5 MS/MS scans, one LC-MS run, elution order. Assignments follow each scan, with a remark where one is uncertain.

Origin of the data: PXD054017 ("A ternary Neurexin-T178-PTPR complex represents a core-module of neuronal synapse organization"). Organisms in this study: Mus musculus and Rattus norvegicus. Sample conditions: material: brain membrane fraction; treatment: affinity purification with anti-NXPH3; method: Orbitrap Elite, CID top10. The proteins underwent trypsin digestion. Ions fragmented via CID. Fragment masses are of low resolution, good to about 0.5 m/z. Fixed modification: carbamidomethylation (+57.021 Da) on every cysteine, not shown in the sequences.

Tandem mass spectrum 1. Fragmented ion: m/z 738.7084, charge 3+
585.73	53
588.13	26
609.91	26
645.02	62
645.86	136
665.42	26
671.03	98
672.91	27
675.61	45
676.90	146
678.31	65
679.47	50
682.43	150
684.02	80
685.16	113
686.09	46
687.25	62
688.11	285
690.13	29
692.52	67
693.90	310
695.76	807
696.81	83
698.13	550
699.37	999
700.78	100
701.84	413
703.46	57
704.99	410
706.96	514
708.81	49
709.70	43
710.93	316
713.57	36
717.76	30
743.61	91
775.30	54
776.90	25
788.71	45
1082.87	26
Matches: not identified
Observed mass: 2213.103 Da

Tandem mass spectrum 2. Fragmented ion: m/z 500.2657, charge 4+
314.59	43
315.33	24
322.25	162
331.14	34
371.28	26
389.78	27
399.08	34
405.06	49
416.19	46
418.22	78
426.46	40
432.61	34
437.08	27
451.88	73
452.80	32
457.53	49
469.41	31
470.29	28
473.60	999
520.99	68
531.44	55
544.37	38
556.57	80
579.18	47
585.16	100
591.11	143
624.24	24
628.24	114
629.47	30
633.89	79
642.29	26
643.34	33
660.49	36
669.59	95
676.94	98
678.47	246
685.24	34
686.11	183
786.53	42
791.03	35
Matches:
  VKGRSDPYHATTGPLSPSK (secure, 99%)
Precursor error: +0.3 ppm
Observed mass: 1997.034 Da
Explained peaks:
314.59	43	?
315.33	24	?
322.25	162	b6²⁺
331.14	34	y3
371.28	26	?
389.78	27	?
399.08	34	?
405.06	49	?
416.19	46	?
418.22	78	y4
426.46	40	?
432.61	34	?
437.08	27	?
451.88	73	?
452.80	32	?
457.53	49	?
469.41	31	?
470.29	28	?
473.60	999	?
520.99	68	b9²⁺
531.44	55	y5
544.37	38	?
556.57	80	b10²⁺
579.18	47	?
585.16	100	y17-H2O³⁺
591.11	143	y17³⁺
624.24	24	?
628.24	114	y6
629.47	30	?
633.89	79	?
642.29	26	?
643.34	33	b6
660.49	36	?
669.59	95	y13-H2O²⁺
676.94	98	b13-H2O²⁺
678.47	246	y13²⁺
685.24	34	?
686.11	183	b13²⁺
786.53	42	y8
791.03	35	b15²⁺

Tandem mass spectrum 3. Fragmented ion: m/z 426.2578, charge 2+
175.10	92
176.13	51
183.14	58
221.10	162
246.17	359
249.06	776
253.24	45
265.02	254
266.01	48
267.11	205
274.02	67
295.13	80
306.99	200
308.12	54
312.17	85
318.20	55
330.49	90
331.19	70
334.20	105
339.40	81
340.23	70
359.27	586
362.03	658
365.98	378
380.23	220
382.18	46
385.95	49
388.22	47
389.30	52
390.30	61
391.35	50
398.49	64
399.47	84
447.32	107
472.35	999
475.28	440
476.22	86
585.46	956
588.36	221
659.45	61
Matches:
  QNHLIVK (uncertain, 50%)
  something else (uncertain, 50%)
Observed mass: 850.501 Da
Explained peaks:
175.10	92	?
176.13	51	?
183.14	58	?
221.10	162	?
246.17	359	y2
249.06	776	?
253.24	45	?
265.02	254	?
266.01	48	?
267.11	205	?
274.02	67	?
295.13	80	?
306.99	200	?
308.12	54	?
312.17	85	?
318.20	55	?
330.49	90	?
331.19	70	?
334.20	105	?
339.40	81	?
340.23	70	?
359.27	586	y3
362.03	658	b3-H2O or y6²⁺
365.98	378	?
380.23	220	b3
382.18	46	?
385.95	49	?
388.22	47	?
389.30	52	?
390.30	61	?
391.35	50	?
398.49	64	?
399.47	84	?
447.32	107	?
472.35	999	y4
475.28	440	b4-H2O
476.22	86	?
585.46	956	?
588.36	221	b5-H2O
659.45	61	?

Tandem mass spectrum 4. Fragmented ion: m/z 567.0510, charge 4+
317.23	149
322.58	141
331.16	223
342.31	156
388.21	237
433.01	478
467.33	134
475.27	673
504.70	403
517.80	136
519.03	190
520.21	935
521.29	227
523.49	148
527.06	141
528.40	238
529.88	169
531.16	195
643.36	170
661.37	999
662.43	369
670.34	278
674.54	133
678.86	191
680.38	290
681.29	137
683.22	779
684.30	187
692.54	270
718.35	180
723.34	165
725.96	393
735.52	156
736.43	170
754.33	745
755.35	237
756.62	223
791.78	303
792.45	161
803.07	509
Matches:
  GDWSALGKLLDKVQAYSTAGGK (probable, 90%)
Precursor error: -2.3 ppm
Observed mass: 2264.175 Da
Explained peaks:
317.23	149	?
322.58	141	?
331.16	223	a3
342.31	156	y7²⁺
388.21	237	?
433.01	478	y5
467.33	134	?
475.27	673	?
504.70	403	b14³⁺
517.80	136	?
519.03	190	?
520.21	935	y6
521.29	227	y6 13C
523.49	148	?
527.06	141	?
528.40	238	?
529.88	169	?
531.16	195	?
643.36	170	?
661.37	999	?
662.43	369	?
670.34	278	?
674.54	133	?
678.86	191	?
680.38	290	?
681.29	137	?
683.22	779	y7
684.30	187	y7 13C
692.54	270	b13²⁺
718.35	180	?
723.34	165	?
725.96	393	y14²⁺
735.52	156	?
736.43	170	?
754.33	745	y8
755.35	237	y8 13C
756.62	223	b14²⁺
791.78	303	b15²⁺
792.45	161	?
803.07	509	?

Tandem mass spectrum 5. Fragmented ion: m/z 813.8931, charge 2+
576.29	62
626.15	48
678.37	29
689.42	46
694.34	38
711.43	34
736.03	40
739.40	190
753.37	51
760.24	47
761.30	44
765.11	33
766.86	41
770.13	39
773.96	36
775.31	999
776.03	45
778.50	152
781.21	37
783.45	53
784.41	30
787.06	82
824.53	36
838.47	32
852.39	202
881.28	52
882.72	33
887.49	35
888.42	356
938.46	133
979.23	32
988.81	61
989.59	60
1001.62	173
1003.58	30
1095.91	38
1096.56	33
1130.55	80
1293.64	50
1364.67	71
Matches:
  YVAYEILPCEVDR (secure, 99%)
Precursor error: -2.6 ppm
Observed mass: 1625.772 Da
Explained peaks:
576.29	62	?
626.15	48	b5
678.37	29	y5
689.42	46	?
694.34	38	?
711.43	34	a6
736.03	40	?
739.40	190	b6
753.37	51	?
760.24	47	?
761.30	44	?
765.11	33	?
766.86	41	?
770.13	39	?
773.96	36	?
775.31	999	y6
776.03	45	?
778.50	152	?
781.21	37	?
783.45	53	?
784.41	30	?
787.06	82	?
824.53	36	a7
838.47	32	?
852.39	202	b7
881.28	52	?
882.72	33	?
887.49	35	?
888.42	356	y7
938.46	133	?
979.23	32	?
988.81	61	?
989.59	60	?
1001.62	173	y8
1003.58	30	?
1095.91	38	?
1096.56	33	?
1130.55	80	y9
1293.64	50	y10
1364.67	71	y11